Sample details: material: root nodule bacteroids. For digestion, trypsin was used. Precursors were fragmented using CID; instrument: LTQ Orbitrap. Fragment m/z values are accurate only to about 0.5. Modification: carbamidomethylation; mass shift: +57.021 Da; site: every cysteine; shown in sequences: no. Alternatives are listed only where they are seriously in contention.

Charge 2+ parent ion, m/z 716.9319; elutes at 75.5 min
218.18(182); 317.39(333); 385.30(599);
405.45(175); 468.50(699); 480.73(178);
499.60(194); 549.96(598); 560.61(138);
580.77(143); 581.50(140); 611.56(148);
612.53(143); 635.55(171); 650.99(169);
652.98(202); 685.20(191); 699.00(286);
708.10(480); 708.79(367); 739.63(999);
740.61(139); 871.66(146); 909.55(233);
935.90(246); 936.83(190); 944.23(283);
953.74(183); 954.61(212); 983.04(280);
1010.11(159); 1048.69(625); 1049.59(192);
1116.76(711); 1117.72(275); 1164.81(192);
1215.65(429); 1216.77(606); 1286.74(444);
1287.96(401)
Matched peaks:
m/z 218.18: y2
m/z 317.39: y3
m/z 385.30: b3
m/z 468.50: y8^2+
m/z 581.50: y5
m/z 611.56: b5
m/z 708.10: precursor-H2O^2+
m/z 739.63: b6
m/z 740.61: b6 isotope
m/z 953.74: b8
m/z 1048.69: y9
m/z 1049.59: y9 isotope
m/z 1116.76: b9
m/z 1117.72: b9 isotope
m/z 1215.65: b10
m/z 1286.74: b11
Putative peptide: RLDLLQLTYVAK 99%
Modifications: none
Chemical formula: C66H113N17O18
Calculated monoisotopic mass: 1431.8449 Da
Mass error: +3.0 ppm
Intensity explained: 53%
Protein: Protein FixA (GGE66_006463, A0A7X0DX25)
Residues: 139-150
Species: Rhizobium leguminosarum
Precursor neutral mass: 1431.849 Da